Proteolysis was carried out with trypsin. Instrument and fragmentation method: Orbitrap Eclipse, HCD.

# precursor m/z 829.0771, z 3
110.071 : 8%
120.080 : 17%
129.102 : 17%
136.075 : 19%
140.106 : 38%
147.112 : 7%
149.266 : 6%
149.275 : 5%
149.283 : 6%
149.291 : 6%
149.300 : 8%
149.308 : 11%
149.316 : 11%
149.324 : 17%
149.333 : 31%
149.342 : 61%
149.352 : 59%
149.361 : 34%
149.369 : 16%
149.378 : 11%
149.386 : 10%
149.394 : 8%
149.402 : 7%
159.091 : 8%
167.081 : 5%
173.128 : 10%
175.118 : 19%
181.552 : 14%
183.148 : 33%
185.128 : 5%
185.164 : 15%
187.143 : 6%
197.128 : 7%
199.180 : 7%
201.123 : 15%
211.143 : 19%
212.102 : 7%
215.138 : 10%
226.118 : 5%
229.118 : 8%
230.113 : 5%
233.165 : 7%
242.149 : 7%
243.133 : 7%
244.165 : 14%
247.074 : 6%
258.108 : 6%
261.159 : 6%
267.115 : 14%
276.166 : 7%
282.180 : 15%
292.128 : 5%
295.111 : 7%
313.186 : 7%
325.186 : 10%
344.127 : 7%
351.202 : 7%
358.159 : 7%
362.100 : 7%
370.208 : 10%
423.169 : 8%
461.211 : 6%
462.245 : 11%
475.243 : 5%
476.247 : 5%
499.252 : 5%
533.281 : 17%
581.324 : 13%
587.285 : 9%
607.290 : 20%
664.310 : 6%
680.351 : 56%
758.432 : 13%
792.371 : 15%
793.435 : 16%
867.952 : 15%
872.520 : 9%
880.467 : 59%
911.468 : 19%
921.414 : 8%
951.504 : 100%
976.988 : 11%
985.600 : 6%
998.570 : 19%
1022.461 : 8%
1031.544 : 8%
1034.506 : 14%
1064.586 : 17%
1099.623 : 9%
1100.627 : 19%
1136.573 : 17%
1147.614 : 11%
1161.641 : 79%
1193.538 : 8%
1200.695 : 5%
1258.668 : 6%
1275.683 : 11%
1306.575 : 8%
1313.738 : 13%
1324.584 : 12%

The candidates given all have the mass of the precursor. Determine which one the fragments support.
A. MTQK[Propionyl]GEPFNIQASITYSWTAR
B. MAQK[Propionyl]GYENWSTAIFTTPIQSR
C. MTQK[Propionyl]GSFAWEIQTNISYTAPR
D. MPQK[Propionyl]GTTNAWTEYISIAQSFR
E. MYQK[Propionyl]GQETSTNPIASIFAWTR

E fits best. Matched b and y ions per candidate: 4 for A, 2 for B, 1 for C, 1 for D and 22 for E.

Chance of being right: 0.90
Assigned peaks: 120.08 = F immonium, 136.08 = Y immonium, 159.09 = W immonium, 173.13 = SI-CO internal, 175.12 = y1, 183.15 = PI-CO internal, 185.13 = IA internal, 201.12 = SI internal, 211.14 = PI internal, 212.10 = NP internal, 230.11 = QE-CO internal, 233.17 = IF-CO internal, 242.15 = K[Propionyl]G internal, 258.11 = QE internal, 261.16 = IF internal, 267.12 = a2, 276.17 = y2, 282.18 = PIA internal, 292.13 = YQ internal, 295.11 = b2, 313.19 = QK[Propionyl] internal, 325.19 = NPI internal, 370.21 = QK[Propionyl]G internal, 423.17 = b3, 461.21 = b7++, 462.25 = y3, 476.25 = YQK[Propionyl] internal, 499.25 = K[Propionyl]GQE internal, 533.28 = y4, 581.32 = y10++, 607.29 = b4, 664.31 = b5, 680.35 = y5, 792.37 = b6, 793.44 = y6, 880.47 = y7, 911.47 = y16++, 921.41 = b7, 951.50 = y8, 1022.46 = b8, 1064.59 = y9, 1161.64 = y10, 1258.67 = y11-NH3, 1275.68 = y11, 1306.58 = b11-H2O, 1324.58 = b11